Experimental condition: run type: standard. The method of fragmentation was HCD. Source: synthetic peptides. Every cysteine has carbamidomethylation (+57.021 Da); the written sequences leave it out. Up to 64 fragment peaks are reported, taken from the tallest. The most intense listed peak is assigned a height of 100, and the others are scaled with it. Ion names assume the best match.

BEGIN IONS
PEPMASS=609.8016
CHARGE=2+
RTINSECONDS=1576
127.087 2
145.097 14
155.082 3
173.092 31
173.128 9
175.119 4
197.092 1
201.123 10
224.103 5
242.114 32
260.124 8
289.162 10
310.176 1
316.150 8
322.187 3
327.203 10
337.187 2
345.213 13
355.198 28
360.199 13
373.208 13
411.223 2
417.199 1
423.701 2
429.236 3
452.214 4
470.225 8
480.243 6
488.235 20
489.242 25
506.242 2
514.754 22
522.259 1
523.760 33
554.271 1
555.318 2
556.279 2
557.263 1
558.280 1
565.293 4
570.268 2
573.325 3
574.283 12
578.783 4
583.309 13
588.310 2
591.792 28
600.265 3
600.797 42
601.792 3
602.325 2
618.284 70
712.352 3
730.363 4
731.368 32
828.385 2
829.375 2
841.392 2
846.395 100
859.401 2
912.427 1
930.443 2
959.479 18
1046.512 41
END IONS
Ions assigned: 175.119 (y1), 289.162 (y2), 360.199 (y3), 489.242 (y4), 618.284 (y5), 731.368 (y6), 846.395 (y7), 423.701 (y7(2+)), 959.479 (y8), 480.243 (y8(2+)), 1046.512 (y9), 523.760 (y9(2+)), 574.283 (y10(2+)), 173.092 (b2), 260.124 (b3), 373.208 (b4), 488.235 (b5), 730.363 (b7), 859.401 (b8), 930.443 (b9), 828.385 (y7-18), 829.375 (y7-17), 514.754 (y9-18(2+)), 155.082 (b2-18), 242.114 (b3-18), 355.198 (b4-18), 470.225 (b5-18), 583.309 (b6-18), 712.352 (b7-18), 841.392 (b8-18), 912.427 (b9-18), 145.097 (a2), 345.213 (a4), 600.797 (parent-18(2+)), 173.128 (internal SI-28), 201.123 (internal SI), 316.150 (internal SID), 417.199 (internal TSID), 429.236 (internal SIDI)
What it could be:
1. ATSIDIEEANR - high, 99%
Precursor error: -0.1 ppm | Measured neutral mass: 1217.589 Da | Order taken from the database: none